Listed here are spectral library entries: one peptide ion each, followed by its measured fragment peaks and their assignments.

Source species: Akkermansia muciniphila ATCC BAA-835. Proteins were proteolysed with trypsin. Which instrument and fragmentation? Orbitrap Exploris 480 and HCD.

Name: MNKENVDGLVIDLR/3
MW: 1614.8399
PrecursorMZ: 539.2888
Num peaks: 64
104.053 28 immonium M
129.102 7
143.118 5 GL-28 internal
171.113 3 GL internal
175.119 11 y1
185.164 12 LV-28 internal
201.069 3
213.159 5 LV internal
226.118 3
243.144 3 NK internal
246.091 5 b2
258.145 2 KE internal
258.660 3 y4^2
271.176 4 y2-17
286.139 3 DGL internal
288.203 100 y2
308.195 4 y5^2
336.164 3
344.677 8
372.188 2 NKE internal
378.707 3
403.230 34 y3
416.188 3 b7^2
433.251 3
444.695 4 b8^2
450.217 2
469.722 2
478.236 11
486.219 2
487.242 7
503.229 4 b4
516.314 73 y4
525.824 2
557.301 3
585.298 2
586.283 4
600.245 5 b5-17
615.382 78 y5
617.270 11 b5
643.304 4
685.885 4 y12^2
688.344 2 a6
699.312 3 b6-17
700.322 8
716.340 7 b6
728.474 7 y6
729.469 3
734.397 2 y13-17^2
738.403 4
742.910 4 y13^2
756.357 4
757.341 3
785.489 30 y7
824.424 3
831.372 4 b7
870.391 4
871.363 6 b8-17
888.388 18 b8
900.515 19 y8
983.458 4 b9-18
984.450 5 b9-17
1001.472 12 b9
1113.621 3 y10
1242.658 2 y11
Match confidence: 0.99